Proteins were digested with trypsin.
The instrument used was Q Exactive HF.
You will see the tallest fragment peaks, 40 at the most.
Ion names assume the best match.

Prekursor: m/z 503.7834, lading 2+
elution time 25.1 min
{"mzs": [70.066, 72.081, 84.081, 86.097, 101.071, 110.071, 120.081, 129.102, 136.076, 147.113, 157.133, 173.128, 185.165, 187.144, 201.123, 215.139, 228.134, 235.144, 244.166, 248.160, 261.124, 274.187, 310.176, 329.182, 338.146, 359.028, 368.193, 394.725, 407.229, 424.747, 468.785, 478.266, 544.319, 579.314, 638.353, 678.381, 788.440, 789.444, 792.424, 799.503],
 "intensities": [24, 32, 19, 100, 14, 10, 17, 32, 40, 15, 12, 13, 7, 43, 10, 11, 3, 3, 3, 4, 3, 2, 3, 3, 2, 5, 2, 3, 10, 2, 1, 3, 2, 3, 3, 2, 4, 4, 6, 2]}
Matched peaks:
- 70.066: imm. P
- 72.081: imm. V
- 84.081: imm. K-17
- 86.097: imm. L/I
- 129.102: y1-18
- 136.076: imm. Y
- 147.113: y1
- 173.128: int VT-28
- 187.144: a2
- 201.123: int VT
- 215.139: b2
- 228.134: int LN
- 261.124: int PY
- 310.176: y2
- 329.182: b3
- 407.229: y3
- 478.266: y4
- 579.314: y5
- 678.381: y6
- 792.424: y7
ID: TLNVTAPYK
Conf.: 0.99
Theoretical neutral mass: 1005.5495 Da | Matched intensity: 79% | Backbone bonds with an ion: 7 of 8 | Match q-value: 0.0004